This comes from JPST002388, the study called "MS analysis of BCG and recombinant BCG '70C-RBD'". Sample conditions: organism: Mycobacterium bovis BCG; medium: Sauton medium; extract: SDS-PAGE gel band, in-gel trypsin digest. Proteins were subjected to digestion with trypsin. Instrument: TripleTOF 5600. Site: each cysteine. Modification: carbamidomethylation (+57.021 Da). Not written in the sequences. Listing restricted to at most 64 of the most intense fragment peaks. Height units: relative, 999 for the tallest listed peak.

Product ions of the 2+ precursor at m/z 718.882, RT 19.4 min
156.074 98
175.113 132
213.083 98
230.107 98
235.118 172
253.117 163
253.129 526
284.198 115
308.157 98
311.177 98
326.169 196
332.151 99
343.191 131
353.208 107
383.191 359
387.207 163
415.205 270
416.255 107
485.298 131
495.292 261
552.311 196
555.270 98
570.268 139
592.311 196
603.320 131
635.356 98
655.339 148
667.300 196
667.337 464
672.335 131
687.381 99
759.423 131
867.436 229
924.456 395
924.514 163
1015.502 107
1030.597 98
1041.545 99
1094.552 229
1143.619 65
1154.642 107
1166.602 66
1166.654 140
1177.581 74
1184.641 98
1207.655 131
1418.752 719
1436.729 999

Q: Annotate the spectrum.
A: y1 156.074; y2 253.129; y5 570.268; y8 867.436; y9 924.456; y11 1094.552; y12 1207.655; b3 343.191; b12 1184.641; y2-H2O 235.118; y6-CH4SO 603.320; b2-NH3 213.083; b3-NH3 326.169; b4-NH3 383.191; b5-H2O 495.292; b6-H2O 552.311; b12-H2O 1166.602; internal IGL 284.198

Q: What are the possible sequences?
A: QTIGLGTVPM[+15.9949]AVPH (99%)

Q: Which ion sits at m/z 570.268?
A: The peak at m/z 570.268 is the ion y5, which here means the last 5 residues (MAVPH), charge 1+.